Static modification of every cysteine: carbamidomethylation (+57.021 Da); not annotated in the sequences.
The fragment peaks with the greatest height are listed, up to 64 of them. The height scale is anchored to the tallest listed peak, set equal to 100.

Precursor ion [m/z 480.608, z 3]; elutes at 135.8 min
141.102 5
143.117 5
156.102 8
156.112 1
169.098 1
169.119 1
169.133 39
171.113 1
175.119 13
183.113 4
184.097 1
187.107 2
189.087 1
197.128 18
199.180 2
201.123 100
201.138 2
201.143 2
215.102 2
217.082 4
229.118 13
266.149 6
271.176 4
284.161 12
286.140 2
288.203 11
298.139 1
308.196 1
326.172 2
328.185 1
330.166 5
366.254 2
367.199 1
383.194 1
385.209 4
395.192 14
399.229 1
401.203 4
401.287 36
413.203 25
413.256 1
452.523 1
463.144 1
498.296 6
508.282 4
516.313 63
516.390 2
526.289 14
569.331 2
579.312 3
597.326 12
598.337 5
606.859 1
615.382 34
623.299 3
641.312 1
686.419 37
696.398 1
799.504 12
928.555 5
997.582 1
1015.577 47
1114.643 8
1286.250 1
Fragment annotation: 175.119 y1 +R; 288.203 y2 +I; 401.287 y3 +L; 516.313 y4 +D; 615.382 y5 +V; 308.196 y5++; 686.419 y6 +A; 799.504 y7 +I; 928.555 y8 +E; 1015.577 y9 +S; 1114.643 y10 +V; 229.118 b2 +DI; 326.172 b3 +P; 641.312 b6 +VSE; 271.176 y2-NH3; 623.299 b6-H2O; 201.123 a2; 143.117 int(AV-CO); 169.098 int(VS-H2O); 169.133 int(PV-CO); 171.113 int(AV); 187.107 int(VS); 189.087 int(SE-CO); 197.128 int(PV); 215.102 int(VD); 217.082 int(SE); 266.149 int(PVS-H2O); 284.161 int(PVS); 286.140 int(AVD); 328.185 int(VDL); 330.166 int(SEI); 401.203 int(SEIA); 413.203 int(PVSE); 526.289 int(PVSEI); 597.326 int(PVSEIA)
Possible sequences:
  DIPVSEIAVDLIR | 0.99
Matched intensity: 87% | Protein's organism: Bdellovibrio bacteriovorus | Measured neutral mass: 1438.802 Da

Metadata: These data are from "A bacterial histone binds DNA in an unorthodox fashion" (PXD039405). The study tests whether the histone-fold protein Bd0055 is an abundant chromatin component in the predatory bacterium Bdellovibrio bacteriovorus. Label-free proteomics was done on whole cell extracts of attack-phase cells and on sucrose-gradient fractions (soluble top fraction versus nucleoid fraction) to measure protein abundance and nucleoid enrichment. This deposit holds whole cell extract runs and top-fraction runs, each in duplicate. Sample details: organism: Bdellovibrio bacteriovorus; material: cells; extract: whole cell extract; method: Q Exactive, HCD, 120 min gradient. Enzymatic digestion was performed using trypsin. Fragmentation technique: HCD.